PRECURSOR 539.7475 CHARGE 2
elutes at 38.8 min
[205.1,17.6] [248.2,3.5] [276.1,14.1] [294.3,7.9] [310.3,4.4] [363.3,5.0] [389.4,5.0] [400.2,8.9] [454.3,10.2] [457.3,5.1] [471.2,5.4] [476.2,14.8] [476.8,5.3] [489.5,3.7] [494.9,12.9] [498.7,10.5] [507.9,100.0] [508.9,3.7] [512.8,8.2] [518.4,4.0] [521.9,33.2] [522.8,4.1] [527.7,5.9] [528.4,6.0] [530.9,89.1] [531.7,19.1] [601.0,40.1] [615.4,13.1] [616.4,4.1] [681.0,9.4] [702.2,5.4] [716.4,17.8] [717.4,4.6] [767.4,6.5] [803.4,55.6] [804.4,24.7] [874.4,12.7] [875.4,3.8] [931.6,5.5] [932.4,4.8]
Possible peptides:
* M(ox)GASTASYFK: very high
Modifications: oxidation on M1
Precursor mass error: +0.3 ppm
Intensity explained: 47%
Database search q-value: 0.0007
Observed mass: 1077.480 Da
Explained peaks:
294.3  y2
457.3  y3
615.4  y5
716.4  y6
803.4  y7
874.4  y8
931.6  y9
205.1  b2
276.1  b3
932.4  b9
767.4  b8-H2O
248.2  a3
530.9  parent-H2O++
616.4  y5 13C
717.4  y6 13C
804.4  y7 13C
875.4  y8 13C

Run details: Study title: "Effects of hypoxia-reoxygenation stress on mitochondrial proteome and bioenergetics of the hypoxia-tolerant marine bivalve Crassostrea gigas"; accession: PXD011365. The sample analysed here came from Magallana gigas. Sample conditions: material: gill mitochondria; extract: phosphoprotein-enriched mitochondrial proteins. The proteins underwent trypsin digestion. Fragmentation mode: CID. Expect fragment mass errors of up to 0.5 m/z.